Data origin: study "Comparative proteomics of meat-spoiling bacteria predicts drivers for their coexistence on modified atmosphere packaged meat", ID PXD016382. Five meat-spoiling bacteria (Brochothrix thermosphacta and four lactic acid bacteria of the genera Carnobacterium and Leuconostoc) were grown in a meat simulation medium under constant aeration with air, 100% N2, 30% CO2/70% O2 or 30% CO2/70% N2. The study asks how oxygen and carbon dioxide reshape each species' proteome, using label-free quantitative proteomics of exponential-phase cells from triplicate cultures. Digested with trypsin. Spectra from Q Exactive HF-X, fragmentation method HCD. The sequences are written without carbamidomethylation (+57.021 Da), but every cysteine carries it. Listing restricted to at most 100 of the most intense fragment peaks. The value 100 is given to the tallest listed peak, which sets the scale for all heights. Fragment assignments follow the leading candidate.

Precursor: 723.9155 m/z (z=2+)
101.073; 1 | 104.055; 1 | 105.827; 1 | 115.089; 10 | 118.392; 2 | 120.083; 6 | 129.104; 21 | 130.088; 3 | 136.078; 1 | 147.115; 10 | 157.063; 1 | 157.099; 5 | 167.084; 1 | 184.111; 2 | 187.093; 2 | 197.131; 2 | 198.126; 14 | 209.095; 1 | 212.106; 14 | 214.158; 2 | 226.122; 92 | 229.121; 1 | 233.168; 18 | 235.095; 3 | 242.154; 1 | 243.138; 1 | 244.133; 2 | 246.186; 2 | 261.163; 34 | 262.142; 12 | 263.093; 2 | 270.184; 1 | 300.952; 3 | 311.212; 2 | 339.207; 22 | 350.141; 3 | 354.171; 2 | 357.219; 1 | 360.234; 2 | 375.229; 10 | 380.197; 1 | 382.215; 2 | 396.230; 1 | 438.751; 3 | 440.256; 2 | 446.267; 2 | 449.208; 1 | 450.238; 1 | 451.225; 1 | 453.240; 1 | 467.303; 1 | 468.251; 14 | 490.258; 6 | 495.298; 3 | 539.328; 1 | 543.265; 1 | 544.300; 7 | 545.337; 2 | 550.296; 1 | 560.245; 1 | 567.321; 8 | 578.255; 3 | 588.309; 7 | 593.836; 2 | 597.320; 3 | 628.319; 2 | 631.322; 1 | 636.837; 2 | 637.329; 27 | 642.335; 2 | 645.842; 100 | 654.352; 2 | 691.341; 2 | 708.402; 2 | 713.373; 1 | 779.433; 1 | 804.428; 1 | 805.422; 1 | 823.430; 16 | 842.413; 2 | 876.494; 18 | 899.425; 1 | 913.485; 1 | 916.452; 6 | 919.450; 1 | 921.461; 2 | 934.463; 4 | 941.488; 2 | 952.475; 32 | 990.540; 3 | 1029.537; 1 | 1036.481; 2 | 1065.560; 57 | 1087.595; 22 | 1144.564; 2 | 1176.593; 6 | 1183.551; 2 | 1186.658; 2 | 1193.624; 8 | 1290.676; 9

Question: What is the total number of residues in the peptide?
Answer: 13 residues.

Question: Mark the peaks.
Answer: y1 = 147.12, y2 = 246.19, y3 = 375.23, y4 = 446.27, y5 = 545.34, y6 = 708.40, y8 = 876.49, y8^2 = 438.75, y9 = 990.54, y10 = 1087.60, y10^2 = 544.30, y11 = 1186.66, y11^2 = 593.84, b2 = 261.16, b3 = 360.23, y1-18 = 129.10, y1-17 = 130.09, y3-18 = 357.22, a2 = 233.17, int(PNPA) = 380.20, int(PNPAY) = 543.27, int(PAYVAE) = 631.32, int(PNPAYV) = 642.34, imm F = 120.08, imm Y = 136.08

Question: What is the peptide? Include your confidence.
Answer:
  LFVPNPAYVAEVK [confident]
Looks chimeric with: GVPQIEVSFDIDK, 2+, precursor 723.89. Ions: b2 = 157.10, y2 = 262.14, b4 = 382.22, y4 = 490.26, b5 = 495.30, y5 = 637.33, y7 = 823.43, y8 = 952.48, y9 = 1065.56, y10 = 1193.62, y11 = 1290.68